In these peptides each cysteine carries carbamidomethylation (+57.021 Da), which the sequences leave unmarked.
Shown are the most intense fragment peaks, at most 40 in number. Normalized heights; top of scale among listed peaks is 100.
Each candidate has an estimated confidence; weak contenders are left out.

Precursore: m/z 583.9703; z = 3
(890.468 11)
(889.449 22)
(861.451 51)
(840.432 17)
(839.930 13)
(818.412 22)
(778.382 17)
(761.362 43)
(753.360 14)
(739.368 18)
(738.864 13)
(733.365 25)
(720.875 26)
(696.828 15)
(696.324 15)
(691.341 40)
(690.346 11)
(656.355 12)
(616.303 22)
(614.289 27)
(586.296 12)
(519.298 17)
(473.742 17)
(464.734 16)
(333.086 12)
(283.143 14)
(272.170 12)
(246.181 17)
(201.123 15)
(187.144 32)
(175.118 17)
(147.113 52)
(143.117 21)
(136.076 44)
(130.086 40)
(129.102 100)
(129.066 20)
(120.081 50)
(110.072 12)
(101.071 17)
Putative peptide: AGAEREFKGLGDCLVK, 99%
Precursor mass error: +0.6 ppm
Protein: ADP/ATP translocase 2 (Slc25a5, P51881)
Position in protein: 148-163
Species: Mus musculus
Measured neutral mass: 1748.889 Da
Stretches of unproven order: A3-E6, G11-D12
Assigned peaks: a2 = 101.071 | immonium F = 120.081 | b2 = 129.066 | y1-H2O = 129.102 | y1-NH3 = 130.086 | y1 = 147.113 | y2 = 246.181 | int. GDC = 333.086 | b9-H2O++ = 464.734 | b9++ = 473.742 | y4 = 519.298 | a6 = 586.296 | b6 = 614.289 | b12++ = 616.303 | y6 = 691.341 | b13++ = 696.324 | b13++ isotope = 696.828 | a7 = 733.365 | b7 = 761.362 | y15++ = 839.930 | y15++ isotope = 840.432 | y8 = 861.451 | b8 = 889.449

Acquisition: Origin (species): Mus musculus. Sample conditions: genotype: wild type; material: intestine; extract: integral membrane fraction (carbonate-extracted); time: adult. The proteins had been digested by trypsin.